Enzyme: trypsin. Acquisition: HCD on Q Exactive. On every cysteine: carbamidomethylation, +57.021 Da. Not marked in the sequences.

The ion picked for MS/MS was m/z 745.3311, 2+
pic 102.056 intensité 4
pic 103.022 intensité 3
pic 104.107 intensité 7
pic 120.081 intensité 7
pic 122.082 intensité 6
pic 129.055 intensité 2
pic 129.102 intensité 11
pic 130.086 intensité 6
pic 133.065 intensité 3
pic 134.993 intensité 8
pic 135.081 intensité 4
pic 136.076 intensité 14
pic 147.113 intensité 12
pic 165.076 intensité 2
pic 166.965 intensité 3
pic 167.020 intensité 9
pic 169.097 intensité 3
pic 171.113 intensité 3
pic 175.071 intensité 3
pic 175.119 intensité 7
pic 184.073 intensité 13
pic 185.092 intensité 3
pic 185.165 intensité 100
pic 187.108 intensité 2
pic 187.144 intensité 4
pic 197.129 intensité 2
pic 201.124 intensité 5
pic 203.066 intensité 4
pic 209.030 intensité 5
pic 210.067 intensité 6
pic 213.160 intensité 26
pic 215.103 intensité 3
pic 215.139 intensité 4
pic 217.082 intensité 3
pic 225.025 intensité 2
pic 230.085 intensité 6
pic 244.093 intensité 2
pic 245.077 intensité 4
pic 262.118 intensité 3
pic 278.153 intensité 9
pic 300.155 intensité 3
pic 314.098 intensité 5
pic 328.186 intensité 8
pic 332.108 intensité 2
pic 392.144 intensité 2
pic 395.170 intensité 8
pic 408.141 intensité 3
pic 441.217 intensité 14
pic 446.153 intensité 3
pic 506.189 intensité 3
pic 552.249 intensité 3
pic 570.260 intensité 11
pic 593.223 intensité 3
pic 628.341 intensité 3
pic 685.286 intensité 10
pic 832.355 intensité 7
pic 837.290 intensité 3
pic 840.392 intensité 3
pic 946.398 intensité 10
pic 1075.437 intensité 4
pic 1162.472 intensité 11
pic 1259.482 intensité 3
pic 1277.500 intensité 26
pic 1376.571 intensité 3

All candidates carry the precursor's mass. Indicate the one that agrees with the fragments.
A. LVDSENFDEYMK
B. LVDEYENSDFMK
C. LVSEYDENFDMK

The answer is LVDSENFDEYMK, option A. How many b and y ions does each candidate match? 13 for A, 7 for B and 5 for C.

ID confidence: 99%
Matched peaks:
y1	147.113
y2	278.153
y3	441.217
y4	570.260
y5	685.286
y6	832.355
y7	946.398
y8	1075.437
y9	1162.472
y10	1277.500
y11	1376.571
b2	213.160
b3	328.186
y1-H2O	129.102
y1-NH3	130.086
y4-H2O	552.249
y10-H2O	1259.482
a2	185.165
internal-DS-CO	175.071
internal-VD-CO	187.108
internal-DS	203.066
internal-VD	215.103
internal-SE	217.082
internal-EN	244.093
internal-DE	245.077
internal-NF	262.118
internal-DSE-H2O	314.098
internal-DSE	332.108
internal-FDE	392.144
internal-DEY	408.141
internal-DSEN	446.153
internal-ENFD	506.189
Imm-E	102.056
Imm-F	120.081
Imm-Y	136.076